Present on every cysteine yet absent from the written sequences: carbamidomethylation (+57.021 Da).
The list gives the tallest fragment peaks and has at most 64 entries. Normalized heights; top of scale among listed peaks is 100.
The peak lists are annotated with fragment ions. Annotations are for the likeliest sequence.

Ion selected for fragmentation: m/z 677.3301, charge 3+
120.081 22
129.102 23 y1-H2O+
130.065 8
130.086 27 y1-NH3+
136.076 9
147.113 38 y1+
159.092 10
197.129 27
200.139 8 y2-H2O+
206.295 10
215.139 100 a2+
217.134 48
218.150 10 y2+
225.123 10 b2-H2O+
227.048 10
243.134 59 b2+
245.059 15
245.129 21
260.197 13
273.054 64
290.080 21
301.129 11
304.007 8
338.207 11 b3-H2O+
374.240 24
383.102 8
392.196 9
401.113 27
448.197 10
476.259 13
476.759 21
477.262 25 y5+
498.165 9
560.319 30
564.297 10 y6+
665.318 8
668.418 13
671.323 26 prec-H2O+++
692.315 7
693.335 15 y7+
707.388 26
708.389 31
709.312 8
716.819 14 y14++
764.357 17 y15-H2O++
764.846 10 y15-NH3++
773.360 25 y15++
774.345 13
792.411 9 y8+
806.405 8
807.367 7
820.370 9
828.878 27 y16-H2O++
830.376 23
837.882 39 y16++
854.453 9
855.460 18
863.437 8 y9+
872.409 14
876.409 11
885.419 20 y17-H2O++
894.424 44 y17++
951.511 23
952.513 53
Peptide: ELLELEALSMAVESTGTAK with a potassium ion in place of a proton (+37.956 Da); the site is not settled
Conf.: 0.90
From protein: Major vault protein (MVP, Q14764)
Observed mass: 2028.968 Da

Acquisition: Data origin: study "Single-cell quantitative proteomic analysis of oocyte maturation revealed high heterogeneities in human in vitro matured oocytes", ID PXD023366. The sample was prepared from Homo sapiens. Experimental condition: material: oocyte (single cell); time: germinal vesicle stage; treatment: none (immature). The sample was digested using trypsin. Measured on Q Exactive HF (HCD).